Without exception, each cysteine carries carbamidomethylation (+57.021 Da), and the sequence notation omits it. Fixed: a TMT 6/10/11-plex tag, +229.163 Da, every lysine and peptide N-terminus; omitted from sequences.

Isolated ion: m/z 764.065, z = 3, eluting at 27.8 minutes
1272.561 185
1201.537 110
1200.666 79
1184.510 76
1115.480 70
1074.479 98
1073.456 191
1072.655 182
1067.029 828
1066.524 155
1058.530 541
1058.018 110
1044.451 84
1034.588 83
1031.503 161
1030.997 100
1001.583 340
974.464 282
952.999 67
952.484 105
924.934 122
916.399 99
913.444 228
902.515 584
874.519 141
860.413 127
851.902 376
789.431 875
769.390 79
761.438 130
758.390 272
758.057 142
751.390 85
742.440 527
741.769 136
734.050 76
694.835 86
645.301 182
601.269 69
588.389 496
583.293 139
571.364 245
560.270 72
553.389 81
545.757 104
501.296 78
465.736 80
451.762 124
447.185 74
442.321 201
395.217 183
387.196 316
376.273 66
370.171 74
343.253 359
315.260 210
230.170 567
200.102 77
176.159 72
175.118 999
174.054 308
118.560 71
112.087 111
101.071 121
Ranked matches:
1) LVEW[Dioxidation]IVAQCGSSVGRPDR	90%
Theoretical neutral mass: 2289.1739 Da
Matched intensity: 66%
Bonds covered: 10 of 17
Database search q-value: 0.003
Protein's organism: Gallus gallus
Stretches of unproven order: A7-Q8, G10-R15, P16-D17
Fragment assignments: y1 = 175.118, y3 = 387.196, y9^2 = 465.736, y10^2 = 545.757, y12^2 = 645.301, y13^2 = 694.835, y15^2 = 860.413, y16^2 = 924.934, y17^2 = 974.464, b1 = 343.253, b2 = 442.321, b3 = 571.364, b4 = 789.431, b5 = 902.515, b6 = 1001.583, b8 = 1200.666, b15^2 = 952.484, b17^2 = 1058.530, y3-NH3 = 370.171, y5-NH3 = 583.293, y7-NH3 = 769.390, y9-NH3 = 913.444, y11-NH3 = 1201.537, y11-NH3^2 = 601.269, y12-NH3 = 1272.561, y15-NH3^2 = 851.902, a1 = 315.260, a4 = 761.438, a5 = 874.519, precursor-H2O^3 = 758.057, precursor-NH3^3 = 758.390, internal-AQ = 200.102, internal-VEW[Dioxidation] = 447.185, internal-VEW[Dioxidation]I = 560.270, imm(Q) = 101.071, imm(R-NH3) = 112.087, tag ion = 230.170

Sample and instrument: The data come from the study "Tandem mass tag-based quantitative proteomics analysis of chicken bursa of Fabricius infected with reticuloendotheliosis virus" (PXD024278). In terms of species, the sample is from Gallus gallus. Sample conditions: strain: specific-pathogen-free chicken; material: bursa of Fabricius; fraction: 5. The proteins underwent trypsin digestion. Which instrument and fragmentation? Q Exactive Plus and HCD.